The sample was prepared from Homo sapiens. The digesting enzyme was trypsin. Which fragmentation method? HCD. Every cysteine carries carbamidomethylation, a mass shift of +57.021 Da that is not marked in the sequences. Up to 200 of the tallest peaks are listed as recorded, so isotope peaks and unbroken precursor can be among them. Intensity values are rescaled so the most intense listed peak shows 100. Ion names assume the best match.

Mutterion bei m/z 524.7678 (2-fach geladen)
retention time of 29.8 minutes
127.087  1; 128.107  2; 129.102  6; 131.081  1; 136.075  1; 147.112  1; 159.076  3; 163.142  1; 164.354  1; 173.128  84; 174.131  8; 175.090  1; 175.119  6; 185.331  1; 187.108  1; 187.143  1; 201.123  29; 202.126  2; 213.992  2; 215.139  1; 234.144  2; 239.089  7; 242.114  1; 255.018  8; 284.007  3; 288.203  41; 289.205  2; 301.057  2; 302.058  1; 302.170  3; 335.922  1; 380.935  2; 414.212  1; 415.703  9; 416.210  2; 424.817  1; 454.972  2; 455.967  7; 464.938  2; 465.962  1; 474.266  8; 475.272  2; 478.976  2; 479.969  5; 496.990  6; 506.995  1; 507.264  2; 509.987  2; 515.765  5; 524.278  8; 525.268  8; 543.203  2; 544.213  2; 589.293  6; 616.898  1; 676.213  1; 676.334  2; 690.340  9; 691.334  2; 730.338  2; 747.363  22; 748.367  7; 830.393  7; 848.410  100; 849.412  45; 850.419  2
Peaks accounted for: y1+ = 175.119; y2+ = 288.203; y4+ = 474.266; y5+ = 589.293; y6+ = 690.340; y7+ = 747.363; y8+ = 848.410; b2+ = 201.123; b3+ = 302.170; y7-NH3+ = 730.338; y8-H2O+ = 830.393; y8-H2O++ = 415.703; a2+ = 173.128; precursor-H2O++ = 515.765; internal-TG-CO = 131.081; internal-TG = 159.076; a2+ M+1 = 174.131; b2+ M+1 = 202.126; y2+ M+1 = 289.205; y4+ M+1 = 475.272; y7+ M+1 = 748.367; y8+ M+1 = 849.412; y8+ M+2 = 850.419
Peptide candidates:
1) TVTGTDADLR	confident, 99%
Modified residues: none | Calculated mass: 1047.5197 Da | Precursor mass error: +1.3 ppm | Intensity explained: 79% | Bond coverage: 7 of 9 | Stretches of unproven order: T1-V2, A7-D8